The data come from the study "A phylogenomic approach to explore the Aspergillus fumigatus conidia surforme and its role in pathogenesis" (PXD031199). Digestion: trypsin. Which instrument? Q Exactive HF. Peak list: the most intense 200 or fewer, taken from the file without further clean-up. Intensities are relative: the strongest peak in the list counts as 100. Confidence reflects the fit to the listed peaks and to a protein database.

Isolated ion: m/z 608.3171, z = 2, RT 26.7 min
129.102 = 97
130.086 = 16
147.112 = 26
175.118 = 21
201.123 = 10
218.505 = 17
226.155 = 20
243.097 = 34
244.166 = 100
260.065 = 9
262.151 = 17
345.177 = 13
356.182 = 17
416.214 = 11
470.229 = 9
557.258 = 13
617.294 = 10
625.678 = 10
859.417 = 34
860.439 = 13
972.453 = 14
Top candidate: (+42.01)-AELNSAKTDPK
Probability correct: 0.99
Mods: acetylation on the N-terminus; Elemental formula: C51H86N14O20; Calculated mass: 1214.6143 Da; Precursor error: +4.4 ppm; Backbone bonds with an ion: 6 of 10; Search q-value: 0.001; Source protein: Tetratricopeptide SHNi-TPR domain-containing protein (ALT_4276, A0AAN5YHC4); Protein positions: 2-12
Fragment ions: y1-H2O = 129.10 | y1-NH3 = 130.09 | y1 = 147.11 | y2-H2O = 226.16 | b2 = 243.10 | y2 = 244.17 | int(KTD) = 345.18 | b3 = 356.18 | int(AKTD) = 416.21 | b4 = 470.23 | b5 = 557.26 | y8 = 860.44 | b9 = 972.45